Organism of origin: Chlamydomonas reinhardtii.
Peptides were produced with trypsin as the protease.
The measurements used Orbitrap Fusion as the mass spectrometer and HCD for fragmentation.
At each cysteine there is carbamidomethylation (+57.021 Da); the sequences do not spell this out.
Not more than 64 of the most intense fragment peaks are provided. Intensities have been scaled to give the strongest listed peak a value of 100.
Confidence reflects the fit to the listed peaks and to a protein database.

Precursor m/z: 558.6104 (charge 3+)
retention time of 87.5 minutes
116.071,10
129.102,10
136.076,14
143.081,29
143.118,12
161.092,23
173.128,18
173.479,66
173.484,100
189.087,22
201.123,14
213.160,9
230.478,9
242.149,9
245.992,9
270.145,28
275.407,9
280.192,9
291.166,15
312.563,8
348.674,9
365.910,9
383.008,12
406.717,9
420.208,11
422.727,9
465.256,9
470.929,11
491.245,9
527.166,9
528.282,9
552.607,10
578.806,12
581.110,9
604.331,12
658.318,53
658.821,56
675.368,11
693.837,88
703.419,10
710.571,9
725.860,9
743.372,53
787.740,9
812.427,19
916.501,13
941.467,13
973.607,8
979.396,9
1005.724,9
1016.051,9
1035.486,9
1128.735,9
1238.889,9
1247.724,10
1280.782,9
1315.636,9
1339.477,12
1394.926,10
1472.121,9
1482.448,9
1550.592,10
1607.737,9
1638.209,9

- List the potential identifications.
  STVACTLEHALAESGK
Chance of being right: 0.99

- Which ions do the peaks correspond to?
  291.166,y(3)
420.208,y(4)
491.245,y(5)
604.331,y(6)
675.368,y(7)
812.427,y(8)
406.717,y(8)++
941.467,y(9)
1315.636,y(12)
658.318,y(12)++
693.837,y(13)++
743.372,y(14)++
189.087,b(2)
129.102,y(1)-H2O
270.145,b(3)-H2O
161.092,a(2)
552.607,precursor-H2O+++
658.821,y(12)++ 13C